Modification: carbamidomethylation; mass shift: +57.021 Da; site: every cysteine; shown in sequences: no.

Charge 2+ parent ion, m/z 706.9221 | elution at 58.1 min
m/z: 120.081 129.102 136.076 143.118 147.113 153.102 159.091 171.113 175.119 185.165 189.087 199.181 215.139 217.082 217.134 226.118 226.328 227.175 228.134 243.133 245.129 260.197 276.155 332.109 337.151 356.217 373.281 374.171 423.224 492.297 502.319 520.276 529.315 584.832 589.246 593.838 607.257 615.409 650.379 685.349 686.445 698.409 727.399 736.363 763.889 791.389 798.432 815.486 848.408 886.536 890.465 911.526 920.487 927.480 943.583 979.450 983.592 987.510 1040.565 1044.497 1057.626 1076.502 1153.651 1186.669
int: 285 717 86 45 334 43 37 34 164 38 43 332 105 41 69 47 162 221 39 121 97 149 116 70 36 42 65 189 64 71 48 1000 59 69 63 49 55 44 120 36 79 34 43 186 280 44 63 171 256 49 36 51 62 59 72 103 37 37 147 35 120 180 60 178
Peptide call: ILENKEALELLK, 0.99
Molecular formula: C64H113N15O20 | Precursor mass error: +0.7 ppm | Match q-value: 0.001 | Peptide ends: one end was not made by the enzyme
Ion assignments: 129.10 = y1-H2O, 147.11 = y1, 199.18 = a2, 227.18 = b2, 1186.67 = y10, 815.49 = y7, 260.20 = y2, 1040.57 = b9, 650.38 = y11++, 1057.63 = y9, 686.45 = y6, 943.58 = y8, 584.83 = y10-H2O++, 373.28 = y3, 798.43 = b7, 1153.65 = b10, 529.32 = y9++, 911.53 = b8, 593.84 = y10++, 502.32 = y4, 615.41 = y5, 727.40 = b6, 356.22 = b3, 698.41 = parent-NH3++

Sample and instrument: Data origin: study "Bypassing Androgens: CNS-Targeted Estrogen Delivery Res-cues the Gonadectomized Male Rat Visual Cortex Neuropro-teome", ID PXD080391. The sample derives from Rattus norvegicus. The study asks how androgen deprivation by orchiectomy changes the visual cortex proteome of male Brown Norway rats. It also tests whether brain-targeted estradiol delivery from DHED prodrug eye drops reverses these changes. The discovery comparison is intact (naive) versus orchiectomized rats, n=5 each; a second set compares orchiectomized rats given DHED or vehicle eye drops for 21 days. Sample conditions: strain: Brown Norway; material: visual cortex; treatment: orchiectomy. The sample was digested using trypsin. The mass spectrometer used for acquisition was Orbitrap Exploris 480.